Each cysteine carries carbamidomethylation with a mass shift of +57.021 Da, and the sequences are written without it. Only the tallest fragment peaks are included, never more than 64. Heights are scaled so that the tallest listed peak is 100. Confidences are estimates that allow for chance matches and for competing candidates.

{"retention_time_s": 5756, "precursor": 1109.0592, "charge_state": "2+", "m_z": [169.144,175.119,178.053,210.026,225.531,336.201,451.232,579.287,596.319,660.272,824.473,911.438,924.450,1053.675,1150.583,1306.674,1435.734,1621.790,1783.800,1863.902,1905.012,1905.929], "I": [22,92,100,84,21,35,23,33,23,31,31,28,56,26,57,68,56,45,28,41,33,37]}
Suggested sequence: KPQNQWEGVYYYSGITKR
Conf.: fairly confident, 90%
PTMs: none
Elemental formula: C102H149N27O29
Calculated mass: 2216.1015 Da
Explained intensity: 55%
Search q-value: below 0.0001
Taxon: Leishmania tarentolae
Fragment annotation: 175.12 y1, 1306.67 y11, 1150.58 y9, 1435.73 y12, 1621.79 y13, 1863.90 y15, 336.20 b3-H2O, 579.29 b5-NH3, 824.47 y7, 911.44 b7, 596.32 b5, 451.23 b4-NH3

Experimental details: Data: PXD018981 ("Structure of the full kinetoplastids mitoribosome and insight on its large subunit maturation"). Species listed for the study: Leishmania tarentolae and Trypanosoma cruzi cruzi. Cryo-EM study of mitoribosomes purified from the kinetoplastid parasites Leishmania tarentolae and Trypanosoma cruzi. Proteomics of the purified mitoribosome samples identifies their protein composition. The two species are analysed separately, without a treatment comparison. Proteins were subjected to digestion with trypsin. The spectra come from Q Exactive, and fragmentation was by HCD.